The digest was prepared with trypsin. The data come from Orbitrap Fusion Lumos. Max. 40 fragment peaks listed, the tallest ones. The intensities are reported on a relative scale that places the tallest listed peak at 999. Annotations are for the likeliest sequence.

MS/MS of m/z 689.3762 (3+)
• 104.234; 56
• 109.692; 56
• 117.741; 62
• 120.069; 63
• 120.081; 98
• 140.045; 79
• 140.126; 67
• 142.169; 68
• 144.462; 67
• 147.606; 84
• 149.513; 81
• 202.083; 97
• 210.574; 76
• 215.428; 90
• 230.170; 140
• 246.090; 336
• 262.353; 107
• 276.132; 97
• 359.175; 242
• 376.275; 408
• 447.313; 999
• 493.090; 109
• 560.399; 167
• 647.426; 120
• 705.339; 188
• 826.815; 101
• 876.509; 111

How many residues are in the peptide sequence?
A total of 17 residues.

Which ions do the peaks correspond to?
376.275,y1 +K[TMT6plex]
447.313,y2 +A
560.399,y3 +L
647.426,y4 +S
246.090,b2 +MN
359.175,b3 +L
705.339,b6 +FQA
202.083,int(NS)
120.081,immonium F
230.170,tag ion

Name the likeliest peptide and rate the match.
#1 MNLFQAITSALDNSLAK[TMT6plex] [0.99]

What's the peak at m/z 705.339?
At m/z 705.339 the ion is b6, which denotes the first 6 residues (MNLFQA), charge 1+.

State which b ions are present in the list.
b2, b3 and b6.

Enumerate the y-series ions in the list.
y1, y2, y3 and y4.